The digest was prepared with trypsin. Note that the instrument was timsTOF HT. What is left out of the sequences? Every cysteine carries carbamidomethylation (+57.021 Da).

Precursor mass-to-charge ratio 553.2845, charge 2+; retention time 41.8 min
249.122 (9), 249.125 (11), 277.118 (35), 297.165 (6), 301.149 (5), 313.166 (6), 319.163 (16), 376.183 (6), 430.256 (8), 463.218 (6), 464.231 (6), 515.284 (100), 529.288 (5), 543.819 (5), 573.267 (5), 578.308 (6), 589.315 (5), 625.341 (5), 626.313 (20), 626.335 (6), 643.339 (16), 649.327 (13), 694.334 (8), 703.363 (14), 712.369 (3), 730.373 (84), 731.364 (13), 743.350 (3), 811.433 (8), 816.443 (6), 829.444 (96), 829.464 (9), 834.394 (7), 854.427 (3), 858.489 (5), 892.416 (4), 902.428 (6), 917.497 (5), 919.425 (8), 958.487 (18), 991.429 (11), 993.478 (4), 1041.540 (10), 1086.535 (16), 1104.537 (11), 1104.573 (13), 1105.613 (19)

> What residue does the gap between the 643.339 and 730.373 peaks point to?
The two peaks differ by 87.034; this matches serine (S), residue mass 87.032.

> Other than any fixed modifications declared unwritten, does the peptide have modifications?
No, nothing to report.

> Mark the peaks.
319.163	y3 +DGK
515.284	y5 +PV
643.339	y6 +Q
730.373	y7 +S
829.444	y8 +V
958.487	y9 +E
277.118	b2 +FE
376.183	b3 +V
463.218	b4 +S
902.428	b8
301.149	y3-H2O
625.341	y6-H2O
626.313	y6-NH3
313.166	y6-H2O 2+
712.369	y7-H2O
811.433	y8-H2O
573.267	b5-H2O
249.122	a2

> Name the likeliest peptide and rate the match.
FEVSQPVDGK - 0.99

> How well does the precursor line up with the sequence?
The mass error is +8.4 ppm, as the calculated m/z is 553.2798.

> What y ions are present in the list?
y3, y5, y6, y7, y8 and y9.